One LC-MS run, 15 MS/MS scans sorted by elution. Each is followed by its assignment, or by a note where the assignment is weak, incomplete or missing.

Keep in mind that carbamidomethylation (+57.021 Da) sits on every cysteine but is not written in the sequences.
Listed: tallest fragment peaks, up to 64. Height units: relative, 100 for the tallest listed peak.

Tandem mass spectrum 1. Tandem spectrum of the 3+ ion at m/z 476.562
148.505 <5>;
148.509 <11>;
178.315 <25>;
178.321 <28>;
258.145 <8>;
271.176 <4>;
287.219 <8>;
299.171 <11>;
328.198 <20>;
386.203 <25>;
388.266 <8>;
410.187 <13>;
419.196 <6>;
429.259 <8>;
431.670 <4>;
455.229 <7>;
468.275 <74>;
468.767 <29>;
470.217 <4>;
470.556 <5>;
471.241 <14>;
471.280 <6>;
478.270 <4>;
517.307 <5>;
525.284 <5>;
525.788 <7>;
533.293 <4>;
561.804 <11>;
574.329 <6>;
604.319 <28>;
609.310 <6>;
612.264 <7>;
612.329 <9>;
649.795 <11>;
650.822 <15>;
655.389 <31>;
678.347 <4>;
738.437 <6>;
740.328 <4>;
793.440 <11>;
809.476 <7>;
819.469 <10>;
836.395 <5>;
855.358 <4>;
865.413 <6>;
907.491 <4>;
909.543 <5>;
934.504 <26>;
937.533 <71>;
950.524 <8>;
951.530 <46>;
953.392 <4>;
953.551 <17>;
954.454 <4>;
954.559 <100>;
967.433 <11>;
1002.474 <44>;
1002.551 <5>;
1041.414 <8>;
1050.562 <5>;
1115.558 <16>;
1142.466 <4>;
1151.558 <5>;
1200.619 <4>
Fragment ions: y4 478.270 | y5 609.310 | z6 740.328 | z7 855.358 | z9 1041.414 | z10 1142.466 | b7^2 410.187 | c2 287.219 | c3 388.266 | c4 517.307 | c5 574.329 | c7 836.395 | c8 967.433 | c10 1151.558 | c11^2 649.795 | parent-CH4SO^3 455.229 | parent-H2O^3 470.556
Best hit: LRTEGDM(+15.99)MLAM(+15.99)K - 90%
Calculated monoisotopic mass: 1426.6618 Da; Bonds covered: 9 of 11; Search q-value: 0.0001; Observed mass: 1426.664 Da

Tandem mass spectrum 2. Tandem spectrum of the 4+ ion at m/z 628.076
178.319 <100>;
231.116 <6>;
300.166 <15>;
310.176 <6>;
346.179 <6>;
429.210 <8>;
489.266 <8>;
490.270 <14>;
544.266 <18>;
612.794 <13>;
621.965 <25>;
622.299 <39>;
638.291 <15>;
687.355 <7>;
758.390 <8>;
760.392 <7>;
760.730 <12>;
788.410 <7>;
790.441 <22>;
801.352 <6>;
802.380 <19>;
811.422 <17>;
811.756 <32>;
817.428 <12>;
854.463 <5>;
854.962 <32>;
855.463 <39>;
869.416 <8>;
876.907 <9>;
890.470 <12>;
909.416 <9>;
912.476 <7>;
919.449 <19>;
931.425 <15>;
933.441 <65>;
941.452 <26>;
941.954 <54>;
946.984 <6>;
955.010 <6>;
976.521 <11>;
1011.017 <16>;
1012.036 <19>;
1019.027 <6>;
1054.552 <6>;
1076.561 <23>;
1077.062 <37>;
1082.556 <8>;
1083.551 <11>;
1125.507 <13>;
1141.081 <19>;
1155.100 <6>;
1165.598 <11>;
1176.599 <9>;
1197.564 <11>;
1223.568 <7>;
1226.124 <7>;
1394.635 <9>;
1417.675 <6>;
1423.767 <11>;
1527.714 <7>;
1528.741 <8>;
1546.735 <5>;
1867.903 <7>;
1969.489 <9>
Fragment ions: y15^2 854.463 | y19^2 1019.027 | y20^2 1083.551 | y21^3 760.392 | z6 687.355 | z8 931.425 | z9^2 544.266 | z10^2 612.794 | z18^2 946.984 | z19^2 1011.017 | b2 231.116 | b8 802.380 | c4 490.270 | c14 1423.767 | c15^2 790.441 | c16^2 854.962 | c17^2 912.476 | c18^2 976.521 | c19^2 1012.036 | c20^2 1076.561 | c21^2 1141.081 | c22^2 1176.599 | y10-NH3 1223.568 | y21^3 13C 760.730 | c16^2 13C 855.463 | c20^2 13C 1077.062
Best hit: MVLEQGGSVVIVGHREDKAEEAR - 99%
Calculated monoisotopic mass: 2508.2755 Da; Bonds covered: 15 of 22; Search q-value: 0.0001; Observed mass: 2508.275 Da

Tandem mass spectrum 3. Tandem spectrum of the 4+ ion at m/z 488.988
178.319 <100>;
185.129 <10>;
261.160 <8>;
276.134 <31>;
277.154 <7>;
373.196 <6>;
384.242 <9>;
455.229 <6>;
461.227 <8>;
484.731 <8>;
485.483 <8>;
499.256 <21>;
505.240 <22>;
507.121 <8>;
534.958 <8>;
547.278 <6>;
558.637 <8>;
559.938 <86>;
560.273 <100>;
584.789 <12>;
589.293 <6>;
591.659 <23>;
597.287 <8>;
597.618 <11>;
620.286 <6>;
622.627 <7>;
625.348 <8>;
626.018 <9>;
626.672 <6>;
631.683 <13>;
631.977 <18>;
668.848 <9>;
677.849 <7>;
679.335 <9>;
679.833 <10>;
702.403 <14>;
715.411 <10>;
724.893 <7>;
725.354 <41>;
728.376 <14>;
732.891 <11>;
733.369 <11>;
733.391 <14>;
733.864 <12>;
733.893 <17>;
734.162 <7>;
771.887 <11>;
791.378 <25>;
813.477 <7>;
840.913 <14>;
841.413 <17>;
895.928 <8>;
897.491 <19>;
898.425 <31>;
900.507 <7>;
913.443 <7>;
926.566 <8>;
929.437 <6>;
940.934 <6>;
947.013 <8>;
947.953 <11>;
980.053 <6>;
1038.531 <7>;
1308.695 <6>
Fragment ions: y9^2 499.256 | y13^2 733.369 | y15^3 559.938 | z3 373.196 | z5 597.287 | z13^2 725.354 | b2 276.134 | c4 505.240 | c12^2 679.335 | c14^2 791.378 | c15^2 840.913 | c16^2 898.425 | parent-NH3^4 484.731 | y15^3 13C 560.273 | c12^2 13C 679.833 | y13^2 13C 733.864 | c15^2 13C 841.413
Best hit: FQPDAIM(+15.99)HLAAESHVDR - 90%
Calculated monoisotopic mass: 1951.9210 Da; Bonds covered: 7 of 16; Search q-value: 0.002; Observed mass: 1951.923 Da

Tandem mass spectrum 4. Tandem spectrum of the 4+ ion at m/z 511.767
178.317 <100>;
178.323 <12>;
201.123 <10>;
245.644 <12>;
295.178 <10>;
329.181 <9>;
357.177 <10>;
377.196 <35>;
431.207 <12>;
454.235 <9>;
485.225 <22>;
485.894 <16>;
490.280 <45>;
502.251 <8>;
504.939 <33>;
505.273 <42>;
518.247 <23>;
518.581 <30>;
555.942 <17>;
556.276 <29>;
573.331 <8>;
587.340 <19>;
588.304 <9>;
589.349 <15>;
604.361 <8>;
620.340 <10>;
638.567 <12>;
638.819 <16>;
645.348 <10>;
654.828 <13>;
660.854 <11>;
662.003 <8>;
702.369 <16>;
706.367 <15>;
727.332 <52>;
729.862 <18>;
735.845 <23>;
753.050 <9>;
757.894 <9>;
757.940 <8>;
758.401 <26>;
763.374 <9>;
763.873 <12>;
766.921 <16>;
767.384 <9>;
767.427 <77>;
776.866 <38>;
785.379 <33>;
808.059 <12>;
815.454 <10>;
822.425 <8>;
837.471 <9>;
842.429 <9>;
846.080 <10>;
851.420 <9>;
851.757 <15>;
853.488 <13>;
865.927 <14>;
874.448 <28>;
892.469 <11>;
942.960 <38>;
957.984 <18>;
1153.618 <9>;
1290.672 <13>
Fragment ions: z8 842.429 | z14^2 729.862 | c4 587.340 | c5 702.369 | c6 815.454 | c12^2 706.367 | c15^2 865.927 | c17^2 957.984 | y2-NH3 201.123
Best hit: LYRHDIMGSIAHATM(+15.99)LAK - 90%
Calculated monoisotopic mass: 2043.0394 Da; Bonds covered: 7 of 17; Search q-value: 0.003; Observed mass: 2043.039 Da

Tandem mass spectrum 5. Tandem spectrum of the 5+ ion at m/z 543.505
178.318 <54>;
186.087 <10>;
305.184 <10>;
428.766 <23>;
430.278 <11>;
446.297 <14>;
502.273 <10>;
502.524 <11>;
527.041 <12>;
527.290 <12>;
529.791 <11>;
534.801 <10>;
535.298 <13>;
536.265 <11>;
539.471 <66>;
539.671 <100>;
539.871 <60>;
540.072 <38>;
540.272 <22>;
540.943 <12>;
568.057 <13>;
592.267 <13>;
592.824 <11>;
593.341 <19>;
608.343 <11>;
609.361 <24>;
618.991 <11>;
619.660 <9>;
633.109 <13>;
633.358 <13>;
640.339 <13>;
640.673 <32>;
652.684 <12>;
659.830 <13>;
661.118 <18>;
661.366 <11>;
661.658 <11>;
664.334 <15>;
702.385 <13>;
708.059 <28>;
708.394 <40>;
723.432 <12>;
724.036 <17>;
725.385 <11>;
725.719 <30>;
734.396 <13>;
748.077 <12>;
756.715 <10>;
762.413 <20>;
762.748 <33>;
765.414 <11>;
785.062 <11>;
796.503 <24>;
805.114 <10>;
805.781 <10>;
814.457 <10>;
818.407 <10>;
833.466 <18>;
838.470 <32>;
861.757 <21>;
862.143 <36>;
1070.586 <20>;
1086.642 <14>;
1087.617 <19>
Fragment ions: y4 446.297 | y5 609.361 | y5^2 305.184 | y14^3 540.943 | z4 430.278 | z5 593.341 | z17^3 640.339 | z20^3 734.396 | z22^3 805.114 | b2 186.087 | b20^3 702.385 | c8 796.503 | c14^2 723.432 | c17^3 608.343 | c20^3 708.059 | c21^3 762.413 | c24^3 862.143 | c20^3 13C 708.394 | c21^3 13C 762.748
Best hit: GQVLVKPGSVKPHTTFEAEVYVLSK - 90%
Calculated monoisotopic mass: 2712.4851 Da; Bonds covered: 10 of 24; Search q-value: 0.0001; Observed mass: 2712.489 Da

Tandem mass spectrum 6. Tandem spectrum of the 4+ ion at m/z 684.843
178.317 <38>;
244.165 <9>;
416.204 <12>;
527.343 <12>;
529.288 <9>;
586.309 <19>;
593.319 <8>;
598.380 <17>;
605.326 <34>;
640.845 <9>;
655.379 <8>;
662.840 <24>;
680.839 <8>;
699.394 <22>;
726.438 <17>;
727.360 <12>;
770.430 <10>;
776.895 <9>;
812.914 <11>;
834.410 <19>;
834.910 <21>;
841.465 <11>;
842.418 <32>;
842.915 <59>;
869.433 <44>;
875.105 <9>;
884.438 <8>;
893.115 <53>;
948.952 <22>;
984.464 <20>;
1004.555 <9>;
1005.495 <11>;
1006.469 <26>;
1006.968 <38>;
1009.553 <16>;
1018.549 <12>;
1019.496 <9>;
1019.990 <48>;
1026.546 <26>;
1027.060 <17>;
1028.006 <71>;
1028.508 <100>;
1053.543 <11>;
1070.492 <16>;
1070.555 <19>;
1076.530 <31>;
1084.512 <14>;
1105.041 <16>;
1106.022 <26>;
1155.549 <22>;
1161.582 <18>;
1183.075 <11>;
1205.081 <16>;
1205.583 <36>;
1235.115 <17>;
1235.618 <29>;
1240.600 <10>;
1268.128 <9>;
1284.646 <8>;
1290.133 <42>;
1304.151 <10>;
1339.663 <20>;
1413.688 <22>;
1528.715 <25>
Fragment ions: y15^2 842.418 | y18^2 1028.006 | z5 527.343 | z6 598.380 | z7 726.438 | z8 841.465 | z11^2 605.326 | z12^2 662.840 | z13^2 727.360 | z14^2 776.895 | z17^2 984.464 | z18^2 1019.990 | z19^2 1076.530 | z20^2 1105.041 | z21^2 1161.582 | z22^2 1235.115 | z23^3 869.433 | c3 416.204 | c4 529.288 | c5 586.309 | c6 699.394 | c7 770.430 | c9 1070.555 | c11 1284.646 | c12 1413.688 | c13 1528.715 | c14^2 842.915 | c16^2 948.952 | c17^2 1006.469 | c18^2 1070.492 | c19^2 1106.022 | c20^2 1155.549 | c21^2 1205.081 | c22^2 1240.600 | c23^2 1290.133 | c17^2 13C 1006.968 | y18^2 13C 1028.508 | c21^2 13C 1205.583 | z22^2 13C 1235.618
Best hit: NHFLGIAYHDVEDRDPDQAVVAVR - 99%
Calculated monoisotopic mass: 2735.3416 Da; Bonds covered: 21 of 23; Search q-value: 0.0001; Observed mass: 2735.343 Da

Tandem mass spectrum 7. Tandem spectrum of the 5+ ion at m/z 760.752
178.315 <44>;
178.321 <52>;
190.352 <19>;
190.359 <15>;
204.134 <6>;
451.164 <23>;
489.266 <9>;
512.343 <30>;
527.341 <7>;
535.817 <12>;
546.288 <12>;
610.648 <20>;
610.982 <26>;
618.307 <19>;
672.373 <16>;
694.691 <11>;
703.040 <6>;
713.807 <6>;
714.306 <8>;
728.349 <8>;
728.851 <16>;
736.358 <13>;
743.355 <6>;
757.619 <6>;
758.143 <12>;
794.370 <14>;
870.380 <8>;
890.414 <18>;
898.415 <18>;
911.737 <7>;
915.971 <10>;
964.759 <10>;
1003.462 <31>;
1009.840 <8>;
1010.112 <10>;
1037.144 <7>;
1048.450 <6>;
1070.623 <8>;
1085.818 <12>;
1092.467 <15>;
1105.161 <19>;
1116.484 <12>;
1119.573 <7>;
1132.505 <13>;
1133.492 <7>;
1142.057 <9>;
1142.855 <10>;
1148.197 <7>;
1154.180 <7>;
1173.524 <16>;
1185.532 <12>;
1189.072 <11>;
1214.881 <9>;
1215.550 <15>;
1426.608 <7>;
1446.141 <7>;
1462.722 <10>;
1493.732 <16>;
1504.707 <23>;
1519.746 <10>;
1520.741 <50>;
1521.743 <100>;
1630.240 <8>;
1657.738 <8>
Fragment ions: y13^2 736.358 | z5 527.341 | z13^2 728.349 | z16^2 898.415 | z24^3 890.414 | z29^3 1085.818 | b33^3 1185.532 | c5 489.266 | c6 546.288 | c8 794.370 | c11 1132.505 | c13 1426.608 | c13^2 713.807 | c19^2 1003.462 | c22^2 1173.524 | c25^3 911.737 | c27^2 1446.141 | c28^3 1010.112 | c29^3 1048.450 | c34^3 1214.881 | c13^2 13C 714.306
Best hit: TAGELGM(+15.99)TNSHFM(+15.99)NPTGLPNPEHYSSAHDMAILAR - 90%
Calculated monoisotopic mass: 3798.7189 Da; Bonds covered: 14 of 34; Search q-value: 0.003; Observed mass: 3798.724 Da

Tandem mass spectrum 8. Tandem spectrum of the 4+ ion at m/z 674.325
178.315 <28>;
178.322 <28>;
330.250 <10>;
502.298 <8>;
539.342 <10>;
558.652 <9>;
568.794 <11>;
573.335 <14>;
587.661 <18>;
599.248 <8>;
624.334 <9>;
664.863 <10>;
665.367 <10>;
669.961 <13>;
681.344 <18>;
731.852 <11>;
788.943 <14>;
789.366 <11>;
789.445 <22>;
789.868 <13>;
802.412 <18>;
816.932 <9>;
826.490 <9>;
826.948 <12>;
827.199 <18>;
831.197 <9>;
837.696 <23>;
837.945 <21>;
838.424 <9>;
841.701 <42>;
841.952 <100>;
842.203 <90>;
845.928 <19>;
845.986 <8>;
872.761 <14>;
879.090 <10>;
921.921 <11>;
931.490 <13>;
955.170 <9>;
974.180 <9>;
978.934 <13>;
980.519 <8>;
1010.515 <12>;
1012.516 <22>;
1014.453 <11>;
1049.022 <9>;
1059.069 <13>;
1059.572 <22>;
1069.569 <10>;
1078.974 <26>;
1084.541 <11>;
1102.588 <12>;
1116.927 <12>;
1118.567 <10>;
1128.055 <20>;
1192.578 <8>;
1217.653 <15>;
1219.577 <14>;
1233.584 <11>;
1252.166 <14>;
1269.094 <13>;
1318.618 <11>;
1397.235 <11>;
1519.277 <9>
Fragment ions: z5 539.342 | z10 1118.567 | z11 1233.584 | z12^2 681.344 | z19^2 1049.022 | z20^2 1084.541 | z21^2 1128.055 | z22^2 1192.578 | c5 599.248 | c11 1219.577 | c13^2 731.852 | c14^2 789.366 | c17^2 978.934 | c18^2 1014.453 | c19^2 1078.974 | c23^2 1269.094 | c14^2 13C 789.868
Best hit: M(+15.99)FESAEIGHAIDKDTYDAEVPALR - 99%
Calculated monoisotopic mass: 2693.2643 Da; Bonds covered: 12 of 23; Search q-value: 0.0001; Observed mass: 2693.271 Da

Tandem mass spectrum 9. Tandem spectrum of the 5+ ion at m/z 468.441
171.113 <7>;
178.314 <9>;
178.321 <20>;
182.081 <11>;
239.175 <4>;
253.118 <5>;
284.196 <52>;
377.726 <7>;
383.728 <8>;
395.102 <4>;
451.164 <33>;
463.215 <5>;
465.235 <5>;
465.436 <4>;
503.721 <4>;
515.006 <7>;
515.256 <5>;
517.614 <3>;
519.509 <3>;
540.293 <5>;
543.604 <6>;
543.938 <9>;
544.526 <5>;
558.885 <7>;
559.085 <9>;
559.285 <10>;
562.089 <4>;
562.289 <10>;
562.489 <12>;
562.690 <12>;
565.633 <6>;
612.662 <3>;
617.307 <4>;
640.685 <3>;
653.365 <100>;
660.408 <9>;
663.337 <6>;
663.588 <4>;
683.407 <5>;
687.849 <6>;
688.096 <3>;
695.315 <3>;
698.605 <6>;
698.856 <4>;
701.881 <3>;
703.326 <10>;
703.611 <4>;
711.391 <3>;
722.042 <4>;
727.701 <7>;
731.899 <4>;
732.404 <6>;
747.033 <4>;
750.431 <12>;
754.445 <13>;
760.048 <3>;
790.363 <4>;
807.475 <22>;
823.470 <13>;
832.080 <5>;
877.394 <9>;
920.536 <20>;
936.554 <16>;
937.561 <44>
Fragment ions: y14^3 565.633 | z6 711.391 | z12^2 731.899 | c5 790.363 | c6 877.394 | c7^2 503.721 | c12^3 543.604 | c17^3 727.701 | c12^3 13C 543.938 | z12^2 13C 732.404
Best hit: WWDRESEFKPLHDINPLR - 85%
Calculated monoisotopic mass: 2337.1654 Da; Bonds covered: 6 of 17; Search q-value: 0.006; Observed mass: 2337.169 Da

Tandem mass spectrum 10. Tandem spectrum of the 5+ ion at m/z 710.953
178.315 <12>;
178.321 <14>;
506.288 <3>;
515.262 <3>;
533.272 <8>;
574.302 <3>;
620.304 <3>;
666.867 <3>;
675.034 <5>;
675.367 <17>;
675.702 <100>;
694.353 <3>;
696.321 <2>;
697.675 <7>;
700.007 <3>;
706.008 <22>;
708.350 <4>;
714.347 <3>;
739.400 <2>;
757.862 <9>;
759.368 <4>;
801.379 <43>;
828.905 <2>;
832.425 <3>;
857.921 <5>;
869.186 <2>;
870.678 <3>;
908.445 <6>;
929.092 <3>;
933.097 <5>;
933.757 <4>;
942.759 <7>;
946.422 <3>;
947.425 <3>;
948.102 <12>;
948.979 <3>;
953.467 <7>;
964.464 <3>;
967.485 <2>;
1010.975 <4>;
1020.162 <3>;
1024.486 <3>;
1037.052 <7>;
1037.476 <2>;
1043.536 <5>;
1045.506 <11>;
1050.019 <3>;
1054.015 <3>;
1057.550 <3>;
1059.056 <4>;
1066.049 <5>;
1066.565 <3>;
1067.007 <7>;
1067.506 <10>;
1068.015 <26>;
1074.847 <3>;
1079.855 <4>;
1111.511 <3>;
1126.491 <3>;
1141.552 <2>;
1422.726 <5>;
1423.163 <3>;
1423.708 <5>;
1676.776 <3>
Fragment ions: y13^2 739.400 | y19^3 700.007 | y26^2 1423.708 | y31^3 1141.552 | z6 694.353 | z12^2 666.867 | b20^2 1037.476 | c9 946.422 | c16^2 828.905 | c27^3 953.467 | c29^3 1020.162 | c9 13C 947.425
Best hit: GAAVM(+15.99)VCSHLGRPTEGEFSAENSLKPVAEYLSK - 90%
Calculated monoisotopic mass: 3549.7232 Da; Bonds covered: 9 of 32; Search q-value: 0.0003; Observed mass: 3549.729 Da

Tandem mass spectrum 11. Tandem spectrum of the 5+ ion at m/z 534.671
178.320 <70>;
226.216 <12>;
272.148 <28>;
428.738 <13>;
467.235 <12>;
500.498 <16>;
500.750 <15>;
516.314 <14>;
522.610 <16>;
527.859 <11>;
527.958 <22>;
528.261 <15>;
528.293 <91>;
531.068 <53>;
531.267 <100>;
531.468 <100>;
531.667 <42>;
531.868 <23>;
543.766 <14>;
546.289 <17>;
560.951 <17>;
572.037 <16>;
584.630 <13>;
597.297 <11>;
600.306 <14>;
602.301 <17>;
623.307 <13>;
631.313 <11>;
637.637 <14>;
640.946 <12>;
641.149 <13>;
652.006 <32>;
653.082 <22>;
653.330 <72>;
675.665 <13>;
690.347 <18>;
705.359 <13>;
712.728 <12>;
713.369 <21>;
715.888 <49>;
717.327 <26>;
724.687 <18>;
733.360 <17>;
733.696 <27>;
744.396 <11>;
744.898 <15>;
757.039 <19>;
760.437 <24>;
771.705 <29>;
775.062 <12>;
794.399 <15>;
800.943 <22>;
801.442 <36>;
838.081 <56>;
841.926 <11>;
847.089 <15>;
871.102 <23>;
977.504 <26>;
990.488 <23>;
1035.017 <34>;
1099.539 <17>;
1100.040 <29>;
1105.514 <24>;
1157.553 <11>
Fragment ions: y8^2 467.235 | y12^2 713.369 | z5 602.301 | z6 717.327 | z12^2 705.359 | z13^3 522.610 | z14^3 560.951 | z16^3 637.637 | z20^3 794.399 | z22^3 847.089 | c5 516.314 | c7 760.437 | c9 990.488 | c10 1105.514 | c11^2 631.313 | c13^2 744.396 | c17^2 977.504 | c17^3 652.006 | c18^2 1035.017 | c18^3 690.347 | c19^2 1099.539 | c20^3 771.705 | c22^3 838.081 | y5-H2O 600.306 | parent-H2O^5 531.068 | parent-NH3^5 531.267 | parent-NH3^5 13C 531.468 | parent-NH3^5 13C2 531.667 | parent-NH3^5 13C3 531.868 | c13^2 13C 744.898 | c19^2 13C 1100.040
Best hit: NGTLIMIDDDRILEHLSDEDKAR - 99%
Calculated monoisotopic mass: 2668.3126 Da; Bonds covered: 14 of 22; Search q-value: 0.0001; Observed mass: 2668.319 Da

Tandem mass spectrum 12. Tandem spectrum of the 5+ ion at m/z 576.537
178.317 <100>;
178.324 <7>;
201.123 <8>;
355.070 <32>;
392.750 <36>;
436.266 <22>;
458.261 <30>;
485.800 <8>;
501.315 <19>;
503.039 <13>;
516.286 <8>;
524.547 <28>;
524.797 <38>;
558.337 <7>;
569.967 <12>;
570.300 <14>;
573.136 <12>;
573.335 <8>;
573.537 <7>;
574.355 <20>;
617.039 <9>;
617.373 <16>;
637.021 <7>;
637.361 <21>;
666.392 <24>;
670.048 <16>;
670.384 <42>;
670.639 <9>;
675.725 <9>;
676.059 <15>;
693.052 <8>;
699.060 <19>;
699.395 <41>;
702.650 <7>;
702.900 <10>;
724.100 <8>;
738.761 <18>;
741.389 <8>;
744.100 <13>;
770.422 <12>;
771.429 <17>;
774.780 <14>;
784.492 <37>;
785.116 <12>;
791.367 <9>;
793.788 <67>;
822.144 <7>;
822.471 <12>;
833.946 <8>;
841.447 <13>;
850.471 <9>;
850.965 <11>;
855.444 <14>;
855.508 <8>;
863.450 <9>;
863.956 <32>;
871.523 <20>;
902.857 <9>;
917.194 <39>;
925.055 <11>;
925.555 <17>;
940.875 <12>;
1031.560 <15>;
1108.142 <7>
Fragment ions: y6 574.355 | y8 784.492 | y8^2 392.750 | y9 871.523 | y9^2 436.266 | y10^2 485.800 | y22^3 744.100 | z5 501.315 | z6 558.337 | z9 855.508 | z19^2 925.055 | z19^3 617.039 | z22^3 738.761 | z24^3 822.144 | b2 201.123 | b18^3 637.021 | b19^3 670.048 | b20^3 699.060 | c6 666.392 | c9 1031.560 | c9^2 516.286 | c14^2 771.429 | c16^2 850.471 | c19^3 675.725 | c22^3 774.780 | c23^3 793.788 | c27^3 917.194 | parent-NH3^5 573.136 | parent-NH3^5 13C 573.335 | parent-NH3^5 13C2 573.537 | z19^3 13C 617.373 | c19^3 13C 676.059 | b20^3 13C 699.395 | z24^3 13C 822.471 | c16^2 13C 850.965 | z19^2 13C 925.555
Best hit: SLPTLHDLHRPLGSTGLLVSPLGLGTVK - 45%; SLPTLHDLHRPLGSTGILVSPLGLGTVK - 45%
Mass alone cannot separate the I and L versions.
Observed mass: 2877.649 Da

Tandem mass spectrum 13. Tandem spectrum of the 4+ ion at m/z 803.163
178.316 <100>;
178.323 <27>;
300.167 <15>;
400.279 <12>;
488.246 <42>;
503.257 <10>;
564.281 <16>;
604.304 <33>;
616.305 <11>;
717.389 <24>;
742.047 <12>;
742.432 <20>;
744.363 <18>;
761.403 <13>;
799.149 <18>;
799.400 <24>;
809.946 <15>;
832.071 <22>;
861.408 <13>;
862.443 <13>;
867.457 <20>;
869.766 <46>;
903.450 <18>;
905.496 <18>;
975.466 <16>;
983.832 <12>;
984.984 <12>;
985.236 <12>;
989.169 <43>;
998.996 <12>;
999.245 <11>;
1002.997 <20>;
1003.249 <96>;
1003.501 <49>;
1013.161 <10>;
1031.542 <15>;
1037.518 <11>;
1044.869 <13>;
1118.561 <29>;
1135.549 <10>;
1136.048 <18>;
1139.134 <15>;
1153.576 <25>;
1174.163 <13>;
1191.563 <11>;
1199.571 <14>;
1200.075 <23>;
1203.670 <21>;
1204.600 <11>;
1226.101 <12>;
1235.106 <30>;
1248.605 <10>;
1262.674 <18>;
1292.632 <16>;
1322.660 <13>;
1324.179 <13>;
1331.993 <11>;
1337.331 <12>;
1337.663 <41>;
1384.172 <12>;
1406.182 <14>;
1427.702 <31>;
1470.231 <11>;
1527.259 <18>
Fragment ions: y27^3 989.169 | z3 400.279 | z6 742.432 | z7 905.496 | z24^2 1324.179 | z27^3 983.832 | c5 564.281 | c20^2 1031.542 | c22^2 1153.576 | c23^2 1235.106 | c26^2 1406.182 | c27^2 1470.231 | b22-H2O^2 1136.048
Best hit: MISSQEVGTLITALGCGIGRDEYNIDKLR - 90%
Calculated monoisotopic mass: 3208.6220 Da; Bonds covered: 7 of 28; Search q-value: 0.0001; Observed mass: 3208.623 Da

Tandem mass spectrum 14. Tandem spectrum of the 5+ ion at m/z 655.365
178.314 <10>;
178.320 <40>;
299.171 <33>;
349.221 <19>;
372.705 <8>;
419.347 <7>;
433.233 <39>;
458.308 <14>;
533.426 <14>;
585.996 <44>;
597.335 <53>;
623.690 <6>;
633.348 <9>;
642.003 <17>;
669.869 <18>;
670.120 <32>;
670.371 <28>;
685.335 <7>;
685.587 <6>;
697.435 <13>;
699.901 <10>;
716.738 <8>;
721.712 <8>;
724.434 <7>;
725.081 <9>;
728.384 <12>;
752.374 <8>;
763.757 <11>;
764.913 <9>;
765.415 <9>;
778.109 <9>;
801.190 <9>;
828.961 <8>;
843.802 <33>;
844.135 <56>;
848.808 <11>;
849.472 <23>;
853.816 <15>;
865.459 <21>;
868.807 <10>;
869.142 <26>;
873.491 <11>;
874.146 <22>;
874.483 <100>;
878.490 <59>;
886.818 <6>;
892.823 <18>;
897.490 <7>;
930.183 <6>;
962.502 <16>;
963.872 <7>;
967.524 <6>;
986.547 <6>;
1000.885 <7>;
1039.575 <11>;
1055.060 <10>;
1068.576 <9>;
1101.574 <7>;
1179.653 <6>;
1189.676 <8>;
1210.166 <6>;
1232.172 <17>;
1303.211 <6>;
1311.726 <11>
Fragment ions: y5 597.335 | y5^2 299.171 | y6^2 372.705 | y24^3 853.816 | z6 728.384 | z16^2 873.491 | z20^3 725.081 | z25^3 886.818 | z27^3 967.524 | b25^3 843.802 | b26^3 892.823 | c10 986.547 | c11 1101.574 | c15^2 764.913 | c16^2 828.961 | c17^2 897.490 | c21^3 716.738 | c23^3 778.109 | c25^3 849.472 | c28^3 963.872 | c15^2 13C 765.415 | b25^3 13C 844.135
Best hit: GTVVELDALADAIKDKHLIGAAIDVFPVEPR - 90%
Calculated monoisotopic mass: 3271.7816 Da; Bonds covered: 13 of 30; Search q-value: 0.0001; Observed mass: 3271.789 Da
Apparently also in the isolation window: HCDLLLLPLSDPLDHALPAAGLLR, charge 4, m/z 655.86; its peaks: y4 458.308 | y7 697.435 | b6 752.374 | b7 865.459

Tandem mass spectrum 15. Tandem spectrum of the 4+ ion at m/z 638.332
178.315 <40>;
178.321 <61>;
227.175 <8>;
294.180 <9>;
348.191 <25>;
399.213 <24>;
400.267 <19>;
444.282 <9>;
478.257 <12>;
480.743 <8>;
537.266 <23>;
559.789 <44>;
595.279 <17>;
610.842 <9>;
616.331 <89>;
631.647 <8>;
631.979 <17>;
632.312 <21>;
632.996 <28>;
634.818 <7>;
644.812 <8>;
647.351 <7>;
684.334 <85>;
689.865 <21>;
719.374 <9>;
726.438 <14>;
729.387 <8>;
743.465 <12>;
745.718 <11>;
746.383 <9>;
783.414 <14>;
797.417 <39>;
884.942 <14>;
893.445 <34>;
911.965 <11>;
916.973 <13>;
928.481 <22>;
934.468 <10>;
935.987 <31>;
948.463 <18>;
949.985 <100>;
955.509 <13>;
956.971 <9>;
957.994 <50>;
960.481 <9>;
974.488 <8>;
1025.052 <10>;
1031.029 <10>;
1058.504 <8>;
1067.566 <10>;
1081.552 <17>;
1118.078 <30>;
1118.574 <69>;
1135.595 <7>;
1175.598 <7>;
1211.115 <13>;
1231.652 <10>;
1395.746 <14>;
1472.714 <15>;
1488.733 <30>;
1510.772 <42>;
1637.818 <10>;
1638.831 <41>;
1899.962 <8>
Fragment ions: y21^2 1118.078 | y21^3 745.718 | y22^3 783.414 | z7 729.387 | z17^2 916.973 | z18^2 974.488 | z19^2 1031.029 | z20^2 1081.552 | c7 719.374 | c17^2 911.965 | c19^2 1025.052 | c22^2 1175.598 | c23^2 1211.115 | b7-H2O 684.334
Best hit: AMLGTLDHGQVFDVLHALIEGDAK - 90%
Calculated monoisotopic mass: 2549.2948 Da; Bonds covered: 10 of 23; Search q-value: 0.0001; Observed mass: 2549.299 Da
Apparently also in the isolation window: LLAESLVDGGYIFDQFK, charge 3, m/z 639.00; its peaks: b2 227.175 | y2 294.180 | y4 537.266 | b7 726.438 | y6 797.417 | b10 955.509 | y7 960.481 | b11 1118.574 | b12 1231.652 | y13 1488.733

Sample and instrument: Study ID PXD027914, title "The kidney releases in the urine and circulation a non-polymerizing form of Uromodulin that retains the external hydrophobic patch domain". The sample: organism: Homo sapiens; method: Orbitrap Fusion Lumos, trypsin digest, EThcD. The enzyme used for digestion was trypsin. Fragmented by EThcD.